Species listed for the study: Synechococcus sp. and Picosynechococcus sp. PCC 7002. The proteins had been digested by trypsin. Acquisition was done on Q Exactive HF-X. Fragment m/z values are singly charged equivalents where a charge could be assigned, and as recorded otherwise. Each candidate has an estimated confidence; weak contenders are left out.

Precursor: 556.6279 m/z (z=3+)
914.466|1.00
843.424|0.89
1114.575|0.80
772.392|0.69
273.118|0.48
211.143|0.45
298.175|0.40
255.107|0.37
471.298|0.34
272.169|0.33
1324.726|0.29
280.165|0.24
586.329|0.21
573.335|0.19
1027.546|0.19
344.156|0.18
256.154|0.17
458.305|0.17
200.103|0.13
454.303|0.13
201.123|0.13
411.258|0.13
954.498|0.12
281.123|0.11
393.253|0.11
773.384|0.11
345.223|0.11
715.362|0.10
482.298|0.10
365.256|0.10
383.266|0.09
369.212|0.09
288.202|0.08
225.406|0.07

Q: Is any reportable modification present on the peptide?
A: No modifications to list.

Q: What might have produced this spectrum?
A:
1) GSQAPLSLAAGEDAKPR (almost certain)

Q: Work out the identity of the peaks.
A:
m/z 200.103: int(QA)
m/z 201.123: int(LS)
m/z 211.143: int(PL)
m/z 255.107: b3-H2O
m/z 272.169: y2
m/z 273.118: b3
m/z 280.165: int(PLS-H2O)
m/z 298.175: int(PLS)
m/z 344.156: b4
m/z 369.212: int(APLS)
m/z 411.258: int(PLSL)
m/z 471.298: y4
m/z 482.298: int(PLSLA)
m/z 586.329: y5
m/z 715.362: y6
m/z 772.392: y7
m/z 843.424: y8
m/z 914.466: y9
m/z 1027.546: y10
m/z 1114.575: y11
m/z 1324.726: y13

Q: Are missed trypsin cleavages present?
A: No.

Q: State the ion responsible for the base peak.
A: You are looking at y9 at m/z 914.466, which corresponds to the last 9 residues (AAGEDAKPR), charge 1+.

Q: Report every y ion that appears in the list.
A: y2, y4, y5, y6, y7, y8, y9, y10, y11 and y13.

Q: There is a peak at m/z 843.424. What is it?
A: What appears at m/z 843.424 is y8, namely the last 8 residues (AGEDAKPR), charge 1+.